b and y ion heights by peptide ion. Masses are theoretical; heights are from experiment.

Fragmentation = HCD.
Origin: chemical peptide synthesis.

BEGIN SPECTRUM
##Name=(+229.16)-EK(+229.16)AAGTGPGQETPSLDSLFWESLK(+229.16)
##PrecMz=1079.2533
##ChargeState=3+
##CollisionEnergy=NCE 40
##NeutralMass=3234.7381
mass, abundance, Ion
358.739, 6, b2^2
359.213, 13, b1
376.276, 100, y1
394.258, 7, b3^2
429.776, 14, b4^2
458.287, 10, b5^2
489.360, 36, y2
508.811, 24, b6^2
537.321, 57, b7^2
576.392, 94, y3
585.848, 8, b8^2
614.359, 43, b9^2
678.388, 89, b10^2
705.434, 70, y4
716.471, 30, b2
733.908, 8, y10^2
742.909, 78, b11^2
787.508, 32, b3
793.433, 36, b12^2
858.545, 39, b4
876.474, 6, y13^2
885.475, 7, b14^2
891.514, 81, y5
915.566, 32, b5
999.531, 9, b16^2
1016.614, 31, b6
1038.582, 56, y6
1073.635, 45, b7
1151.666, 13, y7
1227.710, 16, b9
1238.698, 22, y8
1330.684, 4, b21^2
1353.725, 12, y9
1355.768, 15, b10
1466.809, 4, y10
1484.811, 12, b11
1553.841, 3, y11
1585.859, 7, b12
1650.894, 11, y12
END SPECTRUM

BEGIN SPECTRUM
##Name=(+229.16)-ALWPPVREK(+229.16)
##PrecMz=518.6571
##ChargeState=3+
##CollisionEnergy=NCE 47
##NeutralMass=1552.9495
mass, abundance, Ion
301.207, 73, b1
376.276, 25, y1
414.291, 100, b2
429.274, 3, y5^2
477.800, 17, y6^2
505.318, 17, y2
570.840, 4, y7^2
600.371, 50, b3
627.382, 4, y8^2
857.541, 7, y5
954.593, 17, y6
1140.673, 2, y7
END SPECTRUM

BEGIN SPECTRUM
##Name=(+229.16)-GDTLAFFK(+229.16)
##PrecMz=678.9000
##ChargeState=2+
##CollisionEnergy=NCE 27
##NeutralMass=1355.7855
mass, abundance, Ion
287.192, 11, b1
376.276, 42, y1
402.219, 100, b2
503.266, 23, b3
523.344, 36, y2
616.350, 38, b4
670.413, 82, y3
687.387, 54, b5
741.450, 39, y4
834.456, 23, b6
854.534, 14, y5
955.581, 43, y6
981.524, 13, b7
1070.608, 5, y7
END SPECTRUM

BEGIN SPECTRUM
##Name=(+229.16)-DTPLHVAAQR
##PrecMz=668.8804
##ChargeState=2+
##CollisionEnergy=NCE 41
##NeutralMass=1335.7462
mass, abundance, Ion
175.119, 47, y1
303.178, 7, y2
341.193, 5, y6^2
345.197, 72, b1
374.215, 11, y3
397.224, 77, b5^2
445.252, 21, y4
446.245, 35, b2
446.758, 19, b6^2
482.277, 15, b7^2
496.785, 1, y9^2
517.795, 5, b8^2
543.298, 4, b3
544.320, 19, y5
581.825, 2, b9^2
656.382, 100, b4
681.379, 19, y6
793.441, 28, b5
794.463, 18, y7
891.516, 37, y8
892.509, 28, b6
963.546, 6, b7
992.564, 39, y9
1034.583, 2, b8
END SPECTRUM

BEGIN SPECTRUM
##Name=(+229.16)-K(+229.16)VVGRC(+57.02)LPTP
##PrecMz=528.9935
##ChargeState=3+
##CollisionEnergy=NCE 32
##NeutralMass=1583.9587
mass, abundance, Ion
116.071, 100, y1
217.118, 7, y2
294.218, 30, b1^2
314.171, 12, y3
343.752, 20, b2^2
393.286, 13, b3^2
427.255, 8, y4
499.847, 5, b5^2
579.863, 10, b6^2
587.428, 5, b1
636.405, 32, b7^2
684.931, 7, b8^2
735.455, 70, b9^2
800.408, 8, y7
899.477, 12, y8
998.545, 8, y9
END SPECTRUM

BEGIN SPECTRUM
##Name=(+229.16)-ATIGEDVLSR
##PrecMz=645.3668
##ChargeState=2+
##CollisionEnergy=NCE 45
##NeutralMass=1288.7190
mass, abundance, Ion
175.119, 100, y1
262.151, 23, y2
301.207, 59, b1
375.235, 13, y3
402.255, 55, b2
474.303, 83, y4
515.339, 22, b3
572.361, 15, b4
589.330, 12, y5
701.403, 13, b5
718.373, 2, y6
775.394, 8, y7
816.430, 75, b6
888.479, 5, y8
915.498, 8, b7
989.526, 5, y9
1028.583, 1, b8
END SPECTRUM

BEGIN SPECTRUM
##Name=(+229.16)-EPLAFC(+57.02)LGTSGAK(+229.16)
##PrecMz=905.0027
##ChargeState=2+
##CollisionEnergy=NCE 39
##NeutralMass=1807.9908
mass, abundance, Ion
359.213, 100, b1
376.276, 40, y1
447.313, 13, y2
456.266, 33, b2
504.334, 24, y3
569.350, 38, b3
591.366, 25, y4
640.387, 38, b4
692.414, 14, y5
749.435, 35, y6
787.455, 16, b5
862.520, 15, y7
947.486, 10, b6
1022.550, 14, y8
1060.570, 3, b7
1117.591, 3, b8
1169.619, 9, y9
1218.639, 1, b9
1240.656, 7, y10
1353.740, 2, y11
1433.730, 1, b12
1450.793, 8, y12
END SPECTRUM

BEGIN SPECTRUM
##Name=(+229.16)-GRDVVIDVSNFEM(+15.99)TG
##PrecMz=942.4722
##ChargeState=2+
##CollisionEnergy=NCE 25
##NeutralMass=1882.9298
mass, abundance, Ion
177.087, 6, y2
324.122, 23, y3
453.165, 7, y4
492.787, 40, b7^2
542.322, 12, b8^2
558.320, 29, b3
585.838, 4, b9^2
642.859, 16, b10^2
657.388, 5, b4
714.276, 6, y6
716.393, 28, b11^2
756.457, 15, b5
780.915, 100, b12^2
801.308, 11, y7
854.432, 85, b13^2
869.541, 23, b6
900.377, 28, y8
904.956, 44, b14^2
984.568, 82, b7
1083.636, 15, b8
1170.668, 8, b9
1284.711, 13, b10
1431.779, 12, b11
1560.822, 13, b12
END SPECTRUM

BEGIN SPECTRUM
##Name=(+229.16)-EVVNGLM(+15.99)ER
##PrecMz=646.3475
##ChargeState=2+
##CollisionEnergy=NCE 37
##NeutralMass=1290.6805
mass, abundance, Ion
175.119, 65, y1
304.162, 16, y2
359.213, 62, b1
458.281, 54, b2
557.350, 37, b3
621.302, 4, y5
671.393, 36, b4
728.414, 100, b5
735.345, 4, y6
834.414, 6, y7
841.498, 53, b6
933.482, 6, y8
988.534, 5, b7
END SPECTRUM

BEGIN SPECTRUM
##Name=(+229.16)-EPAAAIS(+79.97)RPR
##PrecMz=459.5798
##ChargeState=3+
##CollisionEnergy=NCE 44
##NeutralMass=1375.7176
mass, abundance, Ion
175.119, 31, y1
214.640, 3, y3^2
272.172, 22, y2
359.213, 100, b1
428.273, 2, y3
456.266, 28, b2
527.303, 59, b3
598.340, 38, b4
669.377, 10, b5
782.461, 2, b6
END SPECTRUM

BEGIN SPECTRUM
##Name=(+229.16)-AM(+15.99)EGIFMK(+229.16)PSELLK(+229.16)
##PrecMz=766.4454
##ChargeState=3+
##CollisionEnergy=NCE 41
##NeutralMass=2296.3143
mass, abundance, Ion
301.207, 43, b1
376.276, 69, y1
448.243, 4, b2
458.289, 2, y6^2
489.360, 31, y2
577.285, 3, b3
602.444, 27, y3
634.307, 6, b4
636.918, 12, y7^2
691.882, 3, b8^2
702.438, 9, y8^2
731.486, 12, y4
747.391, 6, b5
775.973, 11, y9^2
818.518, 13, y5
848.446, 2, b11^2
861.025, 8, y11^2
894.459, 5, b6
915.571, 100, y6
925.547, 5, y12^2
1025.500, 2, b7
1272.829, 4, y7
1550.938, 2, y9
1922.053, 3, b13
END SPECTRUM

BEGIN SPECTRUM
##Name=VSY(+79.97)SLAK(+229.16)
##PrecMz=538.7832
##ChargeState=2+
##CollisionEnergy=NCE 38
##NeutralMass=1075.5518
mass, abundance, Ion
187.108, 13, b2
376.276, 54, y1
430.137, 7, b3
447.313, 100, y2
489.249, 2, y6^2
517.169, 7, b4
560.397, 32, y3
647.429, 53, y4
890.459, 16, y5
977.491, 6, y6
END SPECTRUM

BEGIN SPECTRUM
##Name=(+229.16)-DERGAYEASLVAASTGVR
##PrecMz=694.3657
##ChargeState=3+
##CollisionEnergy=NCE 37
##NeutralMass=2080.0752
mass, abundance, Ion
175.119, 35, y1
274.187, 1, y2
315.674, 9, b3^2
331.209, 4, y3
344.185, 3, b4^2
345.197, 26, b1
379.703, 4, b5^2
432.257, 5, y4
461.235, 6, b6^2
474.240, 5, b2
519.289, 15, y5
525.756, 37, b7^2
561.275, 18, b8^2
590.326, 29, y6
604.791, 56, b9^2
630.341, 1, b3
661.363, 100, y7
710.867, 41, b11^2
746.386, 28, b12^2
760.431, 35, y8
781.904, 10, b13^2
804.429, 5, y16^2
825.420, 4, b14^2
868.950, 22, y17^2
873.515, 9, y9
904.455, 8, b16^2
953.989, 4, b17^2
960.547, 11, y10
1031.584, 9, y11
1050.505, 2, b7
1121.542, 2, b8
1160.627, 3, y12
1208.574, 4, b9
1321.659, 3, b10
1323.690, 1, y13
1451.749, 1, y15
END SPECTRUM

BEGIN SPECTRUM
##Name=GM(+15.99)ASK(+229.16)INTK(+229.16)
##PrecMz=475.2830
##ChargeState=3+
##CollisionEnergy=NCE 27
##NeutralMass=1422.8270
mass, abundance, Ion
205.064, 37, b2
276.101, 19, b3
360.699, 19, b5^2
376.276, 32, y1
417.241, 18, b6^2
477.323, 58, y2
531.358, 19, y5^2
574.874, 69, y6^2
591.366, 83, y3
610.392, 100, y7^2
704.450, 32, y4
720.391, 7, b5
END SPECTRUM